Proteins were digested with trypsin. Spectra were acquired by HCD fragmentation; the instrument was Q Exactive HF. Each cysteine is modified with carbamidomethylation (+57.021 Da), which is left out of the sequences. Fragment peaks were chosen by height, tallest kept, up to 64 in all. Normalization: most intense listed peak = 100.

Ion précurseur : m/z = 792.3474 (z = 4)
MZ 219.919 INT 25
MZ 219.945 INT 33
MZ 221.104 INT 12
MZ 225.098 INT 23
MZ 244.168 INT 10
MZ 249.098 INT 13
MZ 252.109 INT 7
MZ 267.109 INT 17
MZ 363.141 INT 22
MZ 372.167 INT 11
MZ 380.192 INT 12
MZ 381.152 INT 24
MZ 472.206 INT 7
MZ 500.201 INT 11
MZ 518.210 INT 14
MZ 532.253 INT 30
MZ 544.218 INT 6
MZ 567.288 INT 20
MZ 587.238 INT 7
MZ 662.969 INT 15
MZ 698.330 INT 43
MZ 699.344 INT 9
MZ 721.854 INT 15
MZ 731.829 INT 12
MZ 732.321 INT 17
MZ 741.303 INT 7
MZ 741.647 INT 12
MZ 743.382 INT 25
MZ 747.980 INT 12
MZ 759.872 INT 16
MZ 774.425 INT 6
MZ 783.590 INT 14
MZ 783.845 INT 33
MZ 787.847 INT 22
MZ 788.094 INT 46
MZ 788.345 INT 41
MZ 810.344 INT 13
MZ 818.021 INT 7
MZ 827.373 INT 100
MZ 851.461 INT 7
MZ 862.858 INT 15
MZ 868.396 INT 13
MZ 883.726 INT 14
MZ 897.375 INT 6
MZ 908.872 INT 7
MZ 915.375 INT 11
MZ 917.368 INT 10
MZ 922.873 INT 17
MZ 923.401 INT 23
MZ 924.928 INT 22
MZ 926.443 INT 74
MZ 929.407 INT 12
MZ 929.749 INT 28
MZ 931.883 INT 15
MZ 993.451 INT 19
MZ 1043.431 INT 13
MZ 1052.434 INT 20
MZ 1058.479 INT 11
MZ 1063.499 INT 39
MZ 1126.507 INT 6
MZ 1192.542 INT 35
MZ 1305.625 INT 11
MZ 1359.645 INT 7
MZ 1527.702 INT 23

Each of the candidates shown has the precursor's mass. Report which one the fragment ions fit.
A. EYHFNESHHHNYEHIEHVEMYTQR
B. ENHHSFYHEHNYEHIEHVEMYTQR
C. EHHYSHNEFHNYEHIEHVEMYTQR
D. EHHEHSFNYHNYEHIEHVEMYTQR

ENHHSFYHEHNYEHIEHVEMYTQR, labeled B. Match counts for b and y ions: 13 for A, 18 for B, 14 for C and 14 for D.

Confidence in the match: 99%
Interpreted peaks:
225.098 → internal HS
249.098 → internal HE-H2O
252.109 → internal NH
267.109 → internal HE
363.141 → b3-H2O
372.167 → internal HSF
380.192 → internal EHI
381.152 → b3
500.201 → b4-H2O
518.210 → b4
532.253 → y8++
544.218 → internal EHNY
567.288 → y4
587.238 → b5-H2O
698.330 → y5
721.854 → y11++
787.847 → prec-H2O++++
788.094 → prec-NH3++++
788.345 → prec-NH3++++ isotope
810.344 → y6-NH3
827.373 → y6
883.726 → y20+++
897.375 → b7-H2O
915.375 → b7
922.873 → b14-NH3++
924.928 → y14++
926.443 → y7
929.407 → y21+++
929.749 → y21+++ isotope
993.451 → y15++
1043.431 → b16-H2O++
1052.434 → b8
1063.499 → y8
1126.507 → y17++
1192.542 → y9
1305.625 → y10